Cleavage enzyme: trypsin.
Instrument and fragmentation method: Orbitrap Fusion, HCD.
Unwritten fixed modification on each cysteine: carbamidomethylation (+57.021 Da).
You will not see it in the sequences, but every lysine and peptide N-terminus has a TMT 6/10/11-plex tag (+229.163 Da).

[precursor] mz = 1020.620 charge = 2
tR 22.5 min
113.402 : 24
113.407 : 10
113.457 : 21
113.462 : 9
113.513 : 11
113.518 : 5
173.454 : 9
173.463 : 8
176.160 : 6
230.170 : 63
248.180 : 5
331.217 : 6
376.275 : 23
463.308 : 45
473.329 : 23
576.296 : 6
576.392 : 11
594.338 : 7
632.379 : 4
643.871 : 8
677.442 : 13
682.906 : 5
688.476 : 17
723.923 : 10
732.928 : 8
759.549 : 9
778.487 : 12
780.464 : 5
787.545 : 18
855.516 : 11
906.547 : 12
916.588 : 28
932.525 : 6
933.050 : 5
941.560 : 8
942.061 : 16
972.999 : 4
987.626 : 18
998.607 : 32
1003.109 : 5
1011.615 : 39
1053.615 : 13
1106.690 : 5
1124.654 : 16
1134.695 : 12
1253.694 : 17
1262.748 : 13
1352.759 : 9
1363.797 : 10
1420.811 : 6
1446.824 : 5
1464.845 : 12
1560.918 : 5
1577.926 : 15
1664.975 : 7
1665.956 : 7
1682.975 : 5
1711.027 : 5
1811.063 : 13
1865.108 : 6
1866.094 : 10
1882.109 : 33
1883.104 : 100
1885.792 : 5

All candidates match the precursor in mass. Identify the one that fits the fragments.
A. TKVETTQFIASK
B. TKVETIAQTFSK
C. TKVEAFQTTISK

Chosen: C (TKVEAFQTTISK).

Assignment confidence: 0.99
Explained peaks: 230.170: cleaved tag, 331.217: b1, 376.275: y1, 463.308: y2, 576.392: y3, 677.442: y4, 688.476: b2, 723.923: b9-H2O 2+, 732.928: b9 2+, 759.549: a3, 778.487: y5, 780.464: b10-H2O 2+, 787.545: b3, 855.516: y11 2+, 906.547: y6, 916.588: b4, 987.626: b5, 1011.615: prec-H2O 2+, 1053.615: y7, 1124.654: y8, 1134.695: b6, 1253.694: y9, 1262.748: b7, 1352.759: y10, 1363.797: b8, 1446.824: b9-H2O, 1464.845: b9, 1560.918: b10-NH3, 1577.926: b10, 1664.975: b11